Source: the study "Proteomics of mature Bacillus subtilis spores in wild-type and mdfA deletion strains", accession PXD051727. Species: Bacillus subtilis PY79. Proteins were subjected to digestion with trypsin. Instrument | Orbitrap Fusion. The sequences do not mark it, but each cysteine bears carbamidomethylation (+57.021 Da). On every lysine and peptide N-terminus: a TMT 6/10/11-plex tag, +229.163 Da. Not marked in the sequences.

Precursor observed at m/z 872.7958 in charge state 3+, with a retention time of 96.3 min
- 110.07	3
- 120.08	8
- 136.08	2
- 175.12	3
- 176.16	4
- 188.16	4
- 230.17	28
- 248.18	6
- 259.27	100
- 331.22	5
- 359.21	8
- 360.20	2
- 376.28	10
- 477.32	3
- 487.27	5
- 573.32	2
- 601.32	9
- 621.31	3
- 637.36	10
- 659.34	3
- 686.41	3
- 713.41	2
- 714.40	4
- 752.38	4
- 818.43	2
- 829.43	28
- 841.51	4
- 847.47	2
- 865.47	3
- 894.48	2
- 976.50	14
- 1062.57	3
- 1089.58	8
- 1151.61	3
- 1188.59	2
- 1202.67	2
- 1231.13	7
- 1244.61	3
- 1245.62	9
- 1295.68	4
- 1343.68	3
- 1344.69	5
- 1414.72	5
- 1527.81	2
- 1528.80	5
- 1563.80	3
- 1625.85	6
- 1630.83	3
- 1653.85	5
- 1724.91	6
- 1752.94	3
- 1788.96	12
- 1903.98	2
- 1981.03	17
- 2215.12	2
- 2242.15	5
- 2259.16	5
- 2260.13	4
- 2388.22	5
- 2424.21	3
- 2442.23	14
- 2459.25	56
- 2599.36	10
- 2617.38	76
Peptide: no confident match